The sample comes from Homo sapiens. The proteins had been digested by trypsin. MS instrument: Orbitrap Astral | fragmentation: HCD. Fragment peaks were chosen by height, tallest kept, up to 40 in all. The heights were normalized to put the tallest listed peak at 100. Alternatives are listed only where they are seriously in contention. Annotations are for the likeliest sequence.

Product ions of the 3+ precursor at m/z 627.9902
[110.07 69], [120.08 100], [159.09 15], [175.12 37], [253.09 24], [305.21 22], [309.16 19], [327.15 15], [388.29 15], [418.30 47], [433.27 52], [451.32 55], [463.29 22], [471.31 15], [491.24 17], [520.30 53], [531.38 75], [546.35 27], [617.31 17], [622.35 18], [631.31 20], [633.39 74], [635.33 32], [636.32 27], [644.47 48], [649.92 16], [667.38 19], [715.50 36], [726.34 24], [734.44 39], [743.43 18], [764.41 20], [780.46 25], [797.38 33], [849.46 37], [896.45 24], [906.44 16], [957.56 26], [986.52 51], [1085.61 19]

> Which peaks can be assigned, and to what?
y1 (175.12), y5 (734.44), y6 (849.46), y7 (986.52), b4 (726.34), b5 (797.38), b6 (896.45), b9 2+ (631.31), y3-NH3 (491.24), imm(H) (110.07), imm(F) (120.08), imm(W) (159.09), intact tag (305.21)

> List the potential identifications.
(+304.21)-SSSC(+57.02)AVHDLIFWR [confident, 99%]

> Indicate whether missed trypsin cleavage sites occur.
The peptide contains none.

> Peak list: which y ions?
y1, y5, y6 and y7.

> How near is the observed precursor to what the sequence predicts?
m/z calculated: 627.9915. Resulting error: -2.1 ppm.